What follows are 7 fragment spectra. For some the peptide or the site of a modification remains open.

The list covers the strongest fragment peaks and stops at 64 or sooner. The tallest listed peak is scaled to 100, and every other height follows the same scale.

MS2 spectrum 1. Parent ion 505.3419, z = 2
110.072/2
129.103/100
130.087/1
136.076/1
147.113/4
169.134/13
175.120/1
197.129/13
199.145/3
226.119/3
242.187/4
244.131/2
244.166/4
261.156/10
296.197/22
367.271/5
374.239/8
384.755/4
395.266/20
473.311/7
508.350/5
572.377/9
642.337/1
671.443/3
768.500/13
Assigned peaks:
mz,ion
129.103,y1-18
130.087,y1-17
147.113,y1
242.187,b2
244.131,y2-17
261.156,y2
296.197,PVV internal
374.239,y3
384.755,y7^2+
395.266,PVVV internal
473.311,y4
508.350,PVVVI internal
572.377,y5
671.443,y6
768.500,y7
Plausible peptides: {"IKPVVVINK": 0.99}

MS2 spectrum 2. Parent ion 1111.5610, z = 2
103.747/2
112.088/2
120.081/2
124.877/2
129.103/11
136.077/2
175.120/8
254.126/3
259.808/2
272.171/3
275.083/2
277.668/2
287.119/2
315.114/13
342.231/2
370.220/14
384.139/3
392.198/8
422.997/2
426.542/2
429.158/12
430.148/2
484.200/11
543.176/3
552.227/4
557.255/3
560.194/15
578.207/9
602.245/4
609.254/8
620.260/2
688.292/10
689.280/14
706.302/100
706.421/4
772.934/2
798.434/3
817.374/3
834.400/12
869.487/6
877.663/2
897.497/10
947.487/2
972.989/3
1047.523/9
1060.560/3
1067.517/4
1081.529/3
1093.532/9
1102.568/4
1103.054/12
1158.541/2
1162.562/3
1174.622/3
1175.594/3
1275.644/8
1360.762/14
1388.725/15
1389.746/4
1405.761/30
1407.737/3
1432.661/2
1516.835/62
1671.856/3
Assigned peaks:
mz,ion
112.088,imm(R-17)
129.103,y1-18
136.077,imm(Y)
275.083,C[Carbamidomethyl]N internal
315.114,PGC[Carbamidomethyl] internal
342.231,a3
370.220,b3
392.198,y3
429.158,PGC[Carbamidomethyl]N internal
552.227,y4
560.194,PGC[Carbamidomethyl]NM internal
609.254,y5
689.280,y6-17
706.302,y6
798.434,b7
817.374,y7-17
834.400,y7
897.497,b8
947.487,y8
972.989,b18^2+
1060.560,b9
1102.568,precursor-18^2+
1103.054,precursor-17^2+
1162.562,y11
1174.622,b11
1275.644,b12
1388.725,b13
1516.835,b14
Plausible peptides: {"VNRPSIMVYGGTIKPGC[Carbamidomethyl]NMK": 0.99}

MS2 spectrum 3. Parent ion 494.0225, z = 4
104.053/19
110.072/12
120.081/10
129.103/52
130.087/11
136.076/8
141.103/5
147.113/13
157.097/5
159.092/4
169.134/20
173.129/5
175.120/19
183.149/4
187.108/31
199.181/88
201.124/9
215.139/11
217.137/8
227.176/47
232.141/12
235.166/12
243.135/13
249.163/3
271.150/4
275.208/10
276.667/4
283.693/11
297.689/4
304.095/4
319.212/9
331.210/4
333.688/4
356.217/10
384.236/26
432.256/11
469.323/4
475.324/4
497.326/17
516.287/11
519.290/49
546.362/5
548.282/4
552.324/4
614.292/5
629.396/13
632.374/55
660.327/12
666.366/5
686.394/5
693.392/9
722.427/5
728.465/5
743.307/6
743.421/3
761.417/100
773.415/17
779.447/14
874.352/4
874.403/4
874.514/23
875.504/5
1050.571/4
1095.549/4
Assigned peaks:
mz,ion
104.053,imm(M)
129.103,y1-18
130.087,y1-17
147.113,y1
249.163,b4^2+
275.208,y2
297.689,b5^2+
384.236,b3
469.323,a4
475.324,y4
497.326,b4
546.362,y5
548.282,y10^2+
629.396,y6-64
693.392,y6
722.427,b7
728.465,y7-64
779.447,b8
1050.571,b11
1095.549,y10
Plausible peptides: {"LNRLPAGGVGDMVM[Oxidation]ATVKK": 0.95}

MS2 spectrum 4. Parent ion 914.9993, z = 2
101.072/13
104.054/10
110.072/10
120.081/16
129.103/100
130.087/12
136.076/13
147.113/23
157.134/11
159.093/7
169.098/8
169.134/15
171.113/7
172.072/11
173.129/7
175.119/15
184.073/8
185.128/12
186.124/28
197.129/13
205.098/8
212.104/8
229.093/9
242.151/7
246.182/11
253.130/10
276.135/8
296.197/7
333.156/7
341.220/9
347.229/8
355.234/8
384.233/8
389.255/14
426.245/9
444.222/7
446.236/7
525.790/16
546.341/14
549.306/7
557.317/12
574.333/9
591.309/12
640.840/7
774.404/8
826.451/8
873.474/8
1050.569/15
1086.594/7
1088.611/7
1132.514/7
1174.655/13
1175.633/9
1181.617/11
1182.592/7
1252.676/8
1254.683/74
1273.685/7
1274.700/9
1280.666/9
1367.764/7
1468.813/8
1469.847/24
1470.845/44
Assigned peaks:
mz,ion
104.054,imm(M)
129.103,y1-18
130.087,y1-17
147.113,y1
246.182,y2
347.229,y3
384.233,b3
525.790,b11^2+
549.306,y5
591.309,b12^2+
640.840,b13^2+
1050.569,b11
1181.617,b12
1252.676,a13
1280.666,b13
Plausible peptides: {"LNRLPAGGVGDMVMATVK": 0.90}

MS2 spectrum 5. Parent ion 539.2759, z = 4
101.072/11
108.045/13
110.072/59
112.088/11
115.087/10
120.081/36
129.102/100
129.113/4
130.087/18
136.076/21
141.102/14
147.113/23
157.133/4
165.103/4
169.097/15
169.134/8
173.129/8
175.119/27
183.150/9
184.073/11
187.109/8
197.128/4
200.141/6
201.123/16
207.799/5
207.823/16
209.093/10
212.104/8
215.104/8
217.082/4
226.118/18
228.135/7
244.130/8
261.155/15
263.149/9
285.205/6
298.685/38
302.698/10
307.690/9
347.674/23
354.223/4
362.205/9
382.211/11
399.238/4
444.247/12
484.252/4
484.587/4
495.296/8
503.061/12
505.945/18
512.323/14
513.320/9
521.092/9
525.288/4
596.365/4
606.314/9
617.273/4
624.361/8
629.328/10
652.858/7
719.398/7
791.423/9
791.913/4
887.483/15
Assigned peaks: no assignments
Plausible peptides: unidentified

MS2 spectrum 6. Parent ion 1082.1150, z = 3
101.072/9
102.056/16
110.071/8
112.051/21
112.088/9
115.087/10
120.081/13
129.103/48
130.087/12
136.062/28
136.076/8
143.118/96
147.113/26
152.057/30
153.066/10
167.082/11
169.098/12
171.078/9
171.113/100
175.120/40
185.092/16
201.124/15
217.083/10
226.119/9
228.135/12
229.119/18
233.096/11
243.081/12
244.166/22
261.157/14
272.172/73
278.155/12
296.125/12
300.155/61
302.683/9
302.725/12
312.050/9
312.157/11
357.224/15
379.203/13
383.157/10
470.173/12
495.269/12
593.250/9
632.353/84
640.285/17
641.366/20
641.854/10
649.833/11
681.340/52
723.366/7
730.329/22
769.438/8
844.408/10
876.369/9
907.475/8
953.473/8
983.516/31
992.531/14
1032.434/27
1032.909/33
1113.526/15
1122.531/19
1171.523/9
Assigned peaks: no assignments
Plausible peptides: no confident match

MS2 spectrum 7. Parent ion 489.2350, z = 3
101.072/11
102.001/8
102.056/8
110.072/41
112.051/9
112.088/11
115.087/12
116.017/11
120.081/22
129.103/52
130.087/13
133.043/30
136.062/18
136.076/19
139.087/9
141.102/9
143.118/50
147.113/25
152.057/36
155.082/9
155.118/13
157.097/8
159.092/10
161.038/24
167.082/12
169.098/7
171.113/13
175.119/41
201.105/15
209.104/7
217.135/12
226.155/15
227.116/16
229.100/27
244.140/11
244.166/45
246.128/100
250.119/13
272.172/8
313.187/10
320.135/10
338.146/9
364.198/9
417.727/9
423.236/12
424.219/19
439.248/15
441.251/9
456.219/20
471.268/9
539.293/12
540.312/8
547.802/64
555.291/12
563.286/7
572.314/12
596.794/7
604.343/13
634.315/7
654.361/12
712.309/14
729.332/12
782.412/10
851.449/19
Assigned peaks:
mz,ion
101.072,imm(Q)
112.088,imm(R-17)
129.103,y1-18
130.087,y1-17
133.043,a1
147.113,y1
157.097,y3-98^2+
226.155,y2-18
244.166,y2
246.128,a2
313.187,y3-98
441.251,y4-98
456.219,SRPD internal
540.312,y5-98
547.802,y10-98^2+
596.794,y10^2+
604.343,y11-98^2+
712.309,b6-17
729.332,b6
851.449,y8-98
Plausible peptides: {"C[Carbamidomethyl]ISRPDVVQS[Phospho]PK": 0.99}

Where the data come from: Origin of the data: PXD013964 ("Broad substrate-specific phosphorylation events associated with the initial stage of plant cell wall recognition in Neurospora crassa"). Species: Neurospora crassa. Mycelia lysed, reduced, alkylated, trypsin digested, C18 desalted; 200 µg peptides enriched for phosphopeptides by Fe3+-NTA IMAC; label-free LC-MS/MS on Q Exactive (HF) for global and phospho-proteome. Proteolysis was carried out with trypsin.